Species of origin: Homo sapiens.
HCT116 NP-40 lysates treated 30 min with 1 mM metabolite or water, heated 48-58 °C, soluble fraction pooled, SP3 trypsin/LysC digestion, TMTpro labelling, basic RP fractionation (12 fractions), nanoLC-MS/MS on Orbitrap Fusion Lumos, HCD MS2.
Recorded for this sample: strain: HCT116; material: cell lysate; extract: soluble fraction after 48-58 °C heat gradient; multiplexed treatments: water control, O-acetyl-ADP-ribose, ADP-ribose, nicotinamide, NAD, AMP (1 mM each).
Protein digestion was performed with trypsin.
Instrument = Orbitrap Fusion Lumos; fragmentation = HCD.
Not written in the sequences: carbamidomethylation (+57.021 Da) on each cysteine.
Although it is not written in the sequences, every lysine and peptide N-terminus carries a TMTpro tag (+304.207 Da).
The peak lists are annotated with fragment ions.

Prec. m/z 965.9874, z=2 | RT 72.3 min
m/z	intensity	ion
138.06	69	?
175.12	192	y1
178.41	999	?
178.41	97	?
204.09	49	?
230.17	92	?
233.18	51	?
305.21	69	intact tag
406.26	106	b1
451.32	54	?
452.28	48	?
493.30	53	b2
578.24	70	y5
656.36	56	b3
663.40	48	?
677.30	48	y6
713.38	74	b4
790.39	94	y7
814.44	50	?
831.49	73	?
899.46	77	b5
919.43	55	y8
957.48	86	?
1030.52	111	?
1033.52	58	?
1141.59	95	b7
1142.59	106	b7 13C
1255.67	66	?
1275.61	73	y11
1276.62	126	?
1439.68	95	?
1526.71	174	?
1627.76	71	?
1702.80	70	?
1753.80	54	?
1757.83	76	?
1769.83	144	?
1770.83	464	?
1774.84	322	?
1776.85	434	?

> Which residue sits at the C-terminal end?
Arginine (R).

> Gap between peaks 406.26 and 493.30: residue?
A gap of 87.04 fits serine (S), residue mass 87.03.

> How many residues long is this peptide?
Peptide length = 14 residues.

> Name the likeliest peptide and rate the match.
TSYGWIEIVGCADR, probability 99%